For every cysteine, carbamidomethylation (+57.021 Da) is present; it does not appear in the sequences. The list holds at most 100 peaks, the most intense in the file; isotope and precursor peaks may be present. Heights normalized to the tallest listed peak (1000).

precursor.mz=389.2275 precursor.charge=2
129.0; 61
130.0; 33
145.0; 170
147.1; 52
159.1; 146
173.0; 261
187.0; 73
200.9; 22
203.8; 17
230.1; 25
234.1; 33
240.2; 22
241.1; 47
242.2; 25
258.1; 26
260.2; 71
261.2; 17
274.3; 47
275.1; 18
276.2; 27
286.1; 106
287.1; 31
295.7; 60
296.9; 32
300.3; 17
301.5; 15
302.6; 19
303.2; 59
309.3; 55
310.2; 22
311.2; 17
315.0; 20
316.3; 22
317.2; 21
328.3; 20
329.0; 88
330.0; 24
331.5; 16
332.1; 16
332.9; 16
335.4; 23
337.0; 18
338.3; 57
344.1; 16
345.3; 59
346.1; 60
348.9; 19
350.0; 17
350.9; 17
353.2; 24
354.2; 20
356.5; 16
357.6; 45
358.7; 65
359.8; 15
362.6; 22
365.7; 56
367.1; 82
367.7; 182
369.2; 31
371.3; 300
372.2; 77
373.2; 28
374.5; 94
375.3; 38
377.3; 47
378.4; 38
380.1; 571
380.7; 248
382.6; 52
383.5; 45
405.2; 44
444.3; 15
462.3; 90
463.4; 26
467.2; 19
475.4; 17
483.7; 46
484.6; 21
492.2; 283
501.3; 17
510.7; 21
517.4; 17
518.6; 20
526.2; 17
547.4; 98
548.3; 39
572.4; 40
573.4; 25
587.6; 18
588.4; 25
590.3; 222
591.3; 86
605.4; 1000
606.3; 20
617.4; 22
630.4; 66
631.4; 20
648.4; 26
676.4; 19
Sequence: TALSK(carb)SK - 0.85
Molecular formula: C32H60N10O12; Precursor error: +1.6 ppm; Matched intensity: 39%; Backbone bonds with an ion: 5 of 6; Source protein: Ornithine aminotransferase (rocD, P38021); Location: 2-8; Residues whose order the peaks leave open: T1-A2
Fragment matches:
145.0 a2
147.1 y1
173.0 b2
234.1 y2
258.1 a3
286.1 b3
380.1 parent-H2O(2+)
405.2 y3
492.2 y4
605.4 y5
606.3 y5 13C

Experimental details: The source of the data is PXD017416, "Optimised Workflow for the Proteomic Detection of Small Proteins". Biological source: Bacillus subtilis subsp. subtilis str. 168. Experimental condition: strain: 168 trp+; material: cells; extract: Lys-C digest; method: LTQ Orbitrap Elite, CID. The fragments were produced by CID. MS2 resolution: low (0.5 m/z tolerance).